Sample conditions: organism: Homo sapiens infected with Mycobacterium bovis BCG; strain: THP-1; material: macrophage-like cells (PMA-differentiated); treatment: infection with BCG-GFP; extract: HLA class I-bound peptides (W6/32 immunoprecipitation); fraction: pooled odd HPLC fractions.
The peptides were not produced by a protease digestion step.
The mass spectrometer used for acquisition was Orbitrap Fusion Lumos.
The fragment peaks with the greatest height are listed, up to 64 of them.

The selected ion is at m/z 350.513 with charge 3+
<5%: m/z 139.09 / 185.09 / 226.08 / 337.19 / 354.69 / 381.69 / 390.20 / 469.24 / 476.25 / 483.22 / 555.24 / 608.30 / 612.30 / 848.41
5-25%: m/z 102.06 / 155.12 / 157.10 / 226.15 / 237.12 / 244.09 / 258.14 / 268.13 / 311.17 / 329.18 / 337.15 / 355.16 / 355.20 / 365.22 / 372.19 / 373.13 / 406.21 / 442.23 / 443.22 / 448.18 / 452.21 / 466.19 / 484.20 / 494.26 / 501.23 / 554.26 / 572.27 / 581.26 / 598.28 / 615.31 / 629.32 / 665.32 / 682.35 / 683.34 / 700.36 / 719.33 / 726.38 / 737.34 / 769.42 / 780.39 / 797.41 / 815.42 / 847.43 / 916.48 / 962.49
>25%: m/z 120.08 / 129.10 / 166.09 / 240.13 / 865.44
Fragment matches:
166.09  y1
237.12  y2
365.22  y3
494.26  y4
608.30  y5
737.34  y6
865.44  y7
962.49  y8
185.09  b2
157.10  b3^2
442.23  b4
476.25  y4-18
719.33  y6-18
847.43  y7-18
848.41  y7-17
311.17  int. EKA-18
329.18  int. EKA
337.19  int. PKE-18
355.20  int. PKE
372.19  int. KEN
373.13  int. ENE
443.22  int. NEKA
469.24  int. PKEN
501.23  int. KENE
598.28  int. PKENE
726.38  int. PKENEK
102.06  E immonium
120.08  F immonium
Peptide call: SPKENEKAF - 99%
Chemical formula: C46H72N12O16 | Calculated mass: 1048.5189 Da | Intensity explained: 48% | Protein match: Serine-rich coiled-coil domain-containing protein 2 (CCSER2, Q9H7U1) | Protein positions: 452-460 | Measured neutral mass: 1048.517 Da | Order not shown by the fragments: none